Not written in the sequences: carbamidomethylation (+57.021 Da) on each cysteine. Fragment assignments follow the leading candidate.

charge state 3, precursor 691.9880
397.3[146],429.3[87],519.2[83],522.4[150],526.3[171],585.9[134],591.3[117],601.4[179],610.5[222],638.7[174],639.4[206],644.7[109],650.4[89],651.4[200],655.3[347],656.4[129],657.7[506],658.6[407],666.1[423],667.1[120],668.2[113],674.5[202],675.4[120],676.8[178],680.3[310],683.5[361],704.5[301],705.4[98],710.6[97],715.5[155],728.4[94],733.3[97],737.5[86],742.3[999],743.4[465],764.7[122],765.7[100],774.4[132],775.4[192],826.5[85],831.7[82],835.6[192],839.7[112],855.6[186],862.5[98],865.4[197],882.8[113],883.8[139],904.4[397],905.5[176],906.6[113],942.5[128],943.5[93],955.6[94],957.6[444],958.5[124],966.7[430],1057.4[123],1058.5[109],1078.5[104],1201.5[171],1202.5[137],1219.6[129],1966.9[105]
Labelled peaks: 397.3 = y3 | 526.3 = y4 | 655.3 = y5 | 742.3 = y6 | 942.5 = y8 | 1057.4 = y9 | 585.9 = y10 2+ | 650.4 = y11 2+ | 835.6 = y15 2+ | 966.7 = y17 2+ | 591.3 = b6 | 704.5 = b7 | 775.4 = b8 | 904.4 = b9 | 1219.6 = b12 | 610.5 = b12 2+ | 710.6 = b14 2+ | 839.7 = b16 2+ | 882.8 = b17 2+ | 676.8 = y12-H2O 2+ | 826.5 = y15-H2O 2+ | 957.6 = y17-H2O 2+ | 601.4 = b12-H2O 2+ | 955.6 = b18-H2O 2+ | 656.4 = y5 13C | 705.4 = b7 13C | 743.4 = y6 13C | 905.5 = b9 13C | 943.5 = y8 13C
Candidate: AAFDDAIAELDSLSEESYK
Confidence: near certain
Alternatives: none
Modified residues: none
Theoretical neutral mass: 2072.9426 Da
Precursor mass error: -0.2 ppm
Matched intensity: 52%
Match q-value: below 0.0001
Observed mass: 2072.942 Da

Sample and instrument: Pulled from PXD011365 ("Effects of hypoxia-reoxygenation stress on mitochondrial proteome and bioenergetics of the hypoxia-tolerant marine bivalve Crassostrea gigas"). The analysed material came from Magallana gigas. Sample conditions: material: gill mitochondria; extract: phosphoprotein-enriched mitochondrial proteins. Digestion enzyme: trypsin. MS2 resolution: low (0.5 m/z tolerance).